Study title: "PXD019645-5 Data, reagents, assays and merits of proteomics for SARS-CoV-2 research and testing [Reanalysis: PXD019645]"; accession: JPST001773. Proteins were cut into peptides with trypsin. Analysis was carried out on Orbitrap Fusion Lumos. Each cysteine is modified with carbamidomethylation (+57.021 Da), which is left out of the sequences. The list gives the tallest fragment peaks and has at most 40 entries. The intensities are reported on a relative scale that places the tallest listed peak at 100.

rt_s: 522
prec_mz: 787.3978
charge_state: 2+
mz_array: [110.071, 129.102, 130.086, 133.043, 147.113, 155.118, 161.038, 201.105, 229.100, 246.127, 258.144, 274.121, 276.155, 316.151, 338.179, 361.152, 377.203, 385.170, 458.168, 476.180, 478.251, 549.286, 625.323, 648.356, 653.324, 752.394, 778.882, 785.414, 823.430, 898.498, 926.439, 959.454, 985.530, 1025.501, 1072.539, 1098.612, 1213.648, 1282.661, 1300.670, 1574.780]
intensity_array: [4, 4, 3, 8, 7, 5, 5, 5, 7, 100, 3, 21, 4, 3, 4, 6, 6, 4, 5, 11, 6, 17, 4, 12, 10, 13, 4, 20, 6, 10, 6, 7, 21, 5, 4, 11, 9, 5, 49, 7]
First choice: CISDLSLHVATTEK
Posterior probability: 99%
Modified residues: only the fixed ones
Calculated monoisotopic mass: 1572.7818 Da
Precursor error: -0.5 ppm
Share of listed intensity explained: 83%
Bonds covered: 12 of 13
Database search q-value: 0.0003
Observed mass: 1572.781 Da
Fragment assignments: {"147.113": "y1", "276.155": "y2", "377.203": "y3", "478.251": "y4", "549.286": "y5", "648.356": "y6", "785.414": "y7", "898.498": "y8", "985.530": "y9", "1098.612": "y10", "1213.648": "y11", "1300.670": "y12", "274.121": "b2", "361.152": "b3", "476.180": "b4", "926.439": "b8", "1025.501": "b9", "129.102": "y1-H2O", "130.086": "y1-NH3", "258.144": "y2-H2O", "1282.661": "y12-H2O", "458.168": "b4-H2O", "133.043": "a1", "246.127": "a2", "778.882": "p-NH3 2+", "316.151": "int ISD", "338.179": "int SLH", "110.071": "immonium H"}